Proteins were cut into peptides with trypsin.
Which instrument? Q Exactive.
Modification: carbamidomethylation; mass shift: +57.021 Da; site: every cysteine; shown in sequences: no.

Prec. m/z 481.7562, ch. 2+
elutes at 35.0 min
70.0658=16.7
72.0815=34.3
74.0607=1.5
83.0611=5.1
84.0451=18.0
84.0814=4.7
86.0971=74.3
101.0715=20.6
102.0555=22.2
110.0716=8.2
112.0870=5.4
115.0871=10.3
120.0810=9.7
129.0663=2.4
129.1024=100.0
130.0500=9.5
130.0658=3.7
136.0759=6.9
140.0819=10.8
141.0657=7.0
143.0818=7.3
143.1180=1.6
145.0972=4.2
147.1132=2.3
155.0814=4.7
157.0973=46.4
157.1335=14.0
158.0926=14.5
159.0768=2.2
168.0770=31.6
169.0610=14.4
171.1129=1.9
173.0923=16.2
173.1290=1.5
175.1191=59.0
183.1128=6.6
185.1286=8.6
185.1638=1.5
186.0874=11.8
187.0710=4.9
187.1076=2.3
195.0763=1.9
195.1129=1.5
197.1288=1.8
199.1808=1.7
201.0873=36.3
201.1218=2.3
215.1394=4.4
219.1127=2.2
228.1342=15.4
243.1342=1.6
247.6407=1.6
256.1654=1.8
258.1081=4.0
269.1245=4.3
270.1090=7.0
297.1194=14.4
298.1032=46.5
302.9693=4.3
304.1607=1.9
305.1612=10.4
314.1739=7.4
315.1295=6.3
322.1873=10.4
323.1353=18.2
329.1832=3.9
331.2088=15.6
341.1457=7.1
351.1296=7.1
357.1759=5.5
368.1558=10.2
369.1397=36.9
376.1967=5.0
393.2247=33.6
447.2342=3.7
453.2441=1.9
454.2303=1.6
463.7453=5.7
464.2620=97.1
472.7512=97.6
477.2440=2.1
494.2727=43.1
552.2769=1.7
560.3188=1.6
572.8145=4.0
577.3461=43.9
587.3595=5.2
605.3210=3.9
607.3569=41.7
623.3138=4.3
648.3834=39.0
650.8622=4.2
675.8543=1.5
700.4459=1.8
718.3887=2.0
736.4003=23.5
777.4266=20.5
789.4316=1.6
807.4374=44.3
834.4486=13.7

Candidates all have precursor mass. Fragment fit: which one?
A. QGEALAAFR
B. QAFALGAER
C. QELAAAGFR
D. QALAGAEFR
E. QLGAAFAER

A, which is QGEALAAFR. The b and y ion matches total 10 for A, 3 for B, 4 for C, 3 for D and 3 for E.

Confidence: 0.99
Identified fragments:
imm(E-H2O) 84.0451
imm(L/I) 86.0971
a1+ 101.0715
imm(E) 102.0555
imm(R-NH3) 112.0870
internal-AA-CO 115.0871
imm(F) 120.0810
internal-AA 143.0818
internal-AL-CO 157.1335
a2+ 158.0926
internal-GE-CO 159.0768
b2-H2O+ 168.0770
b2-NH3+ 169.0610
internal-EA-CO 173.0923
y1+ 175.1191
internal-AL 185.1286
b2+ 186.0874
internal-GE 187.0710
internal-EA 201.0873
internal-AF 219.1127
internal-ALA 256.1654
internal-GEA 258.1081
b3-H2O+ 297.1194
b3-NH3+ 298.1032
y2-NH3+ 305.1612
internal-EAL 314.1739
b3+ 315.1295
y2+ 322.1873
b4-H2O+ 368.1558
b4-NH3+ 369.1397
y3-NH3+ 376.1967
y3+ 393.2247
y4-NH3+ 447.2342
y4+ 464.2620
precursor-H2O++ 472.7512
b6-H2O+ 552.2769
y5-NH3+ 560.3188
y5+ 577.3461
b7-H2O+ 623.3138
y6+ 648.3834
y7+ 777.4266
y8+ 834.4486
Likely interfering peptide: GVAEIYGVR (2+, m/z 482.27): b2+ 157.0973, b3+ 228.1342, y3+ 331.2088, b4+ 357.1759, y4+ 494.2727, y5+ 607.3569, y6+ 736.4003, y7+ 807.4374